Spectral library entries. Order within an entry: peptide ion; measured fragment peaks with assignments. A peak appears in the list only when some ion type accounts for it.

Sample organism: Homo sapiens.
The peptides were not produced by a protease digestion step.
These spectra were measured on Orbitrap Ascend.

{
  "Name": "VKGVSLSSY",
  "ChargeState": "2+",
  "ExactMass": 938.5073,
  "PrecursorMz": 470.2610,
  "mz_array": [136.076,147.076,175.071,182.081,228.171,244.129,251.103,269.113,285.192,338.135,356.145,357.212,372.224,384.261,556.382,584.378,653.398,671.409,740.431,758.441,840.446],
  "intensity_array": [63,7,7,100,9,7,13,76,7,7,15,8,6,10,12,25,16,31,22,41,21],
  "ion": ["immonium Y","int. SS-CO","int. SS","y1","b2","int. GVS","y2-H2O","y2","b3","y3-H2O","y3","int. GVSL","int. KGVS","b4","a6","b6","b7-H2O","b7","b8-H2O","b8","y8"]
}
Certainty: 0.99

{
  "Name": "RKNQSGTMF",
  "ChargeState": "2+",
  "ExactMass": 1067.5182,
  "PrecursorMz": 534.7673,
  "mz_array": [120.081,166.086,297.127,399.246,499.309,526.255,527.303,614.334,671.357,744.408,754.395,755.387,772.409,875.449,885.436,903.443,1068.523],
  "intensity_array": [5,4,6,2,1,2,4,3,4,5,19,2,18,3,19,19,100],
  "ion": ["immonium F","y1","y2","b3","a4","precursor-NH3^2","b4","b5","b6","a7","b7-H2O","b7-NH3","b7","a8","b8-H2O","b8","precursor"]
}
Certainty: 0.99

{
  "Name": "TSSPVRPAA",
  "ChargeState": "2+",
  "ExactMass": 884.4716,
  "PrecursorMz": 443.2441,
  "mz_array": [143.082,161.092,171.077,189.088,258.109,258.145,340.199,349.205,414.247,513.315,610.368,697.401,784.432],
  "intensity_array": [3,9,6,5,4,3,5,3,4,18,100,54,6],
  "ion": ["y2-H2O","y2","b2-H2O","b2","b3-H2O","y3","y7-H2O^2","y7^2","y4","y5","y6","y7","y8"]
}
Certainty: 0.99